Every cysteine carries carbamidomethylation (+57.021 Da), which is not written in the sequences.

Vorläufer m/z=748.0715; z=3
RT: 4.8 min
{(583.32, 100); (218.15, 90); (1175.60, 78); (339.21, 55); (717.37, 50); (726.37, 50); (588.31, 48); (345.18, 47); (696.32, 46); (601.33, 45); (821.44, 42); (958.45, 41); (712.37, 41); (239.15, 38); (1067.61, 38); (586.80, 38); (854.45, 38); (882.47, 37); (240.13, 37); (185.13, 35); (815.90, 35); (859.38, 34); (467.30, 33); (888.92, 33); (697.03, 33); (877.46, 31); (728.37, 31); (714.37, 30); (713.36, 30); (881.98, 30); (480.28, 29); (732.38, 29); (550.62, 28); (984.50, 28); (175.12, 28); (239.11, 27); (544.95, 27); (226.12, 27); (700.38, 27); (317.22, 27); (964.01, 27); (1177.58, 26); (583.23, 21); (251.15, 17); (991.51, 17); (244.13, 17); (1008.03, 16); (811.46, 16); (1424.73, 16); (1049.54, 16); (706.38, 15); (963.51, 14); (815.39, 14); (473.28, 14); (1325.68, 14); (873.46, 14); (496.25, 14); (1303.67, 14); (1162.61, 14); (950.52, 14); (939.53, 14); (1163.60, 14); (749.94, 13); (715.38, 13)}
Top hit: KTDKQPLQKPSHCTIYVAK
Assignment confidence: very high
PTMs: only the fixed ones
Molecular formula: C99H164N28O29S
Theoretical neutral mass: 2241.1940 Da
Bond coverage: 11 of 18
Protein: Leucine--tRNA ligase, cytoplasmic (LARS1, Q9P2J5)
Protein positions: 924-942
Species: Homo sapiens
Neutral mass: 2241.193 Da
Stretches of unproven order: K1-D3, P6-L7, P10-S11, C13-I15, A18-K19
Assignments: 218.15 [y2] | 317.22 [y3] | 480.28 [y4] | 854.45 [y7] | 991.51 [y8] | 496.25 [y8^2] | 1175.60 [y10] | 588.31 [y10^2] | 1303.67 [y11] | 821.44 [y14^2] | 345.18 [b3] | 473.28 [b4] | 601.33 [b5] | 811.46 [b7] | 939.53 [b8] | 1067.61 [b9] | 881.98 [b15^2] | 963.51 [b16^2] | 583.32 [b5-H2O] | 873.46 [b15-NH3^2] | 339.21 [QPL internal] | 467.30 [KQPL internal] | 583.23 [PSHCT internal] | 964.01 [b16^2 M+1]

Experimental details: Sampled organism(s): Homo sapiens. Conditions of this sample: material: cultured colon cancer cells; method: Q Exactive LC-MS/MS. enzyme=trypsin. The experiment used HCD for fragmentation.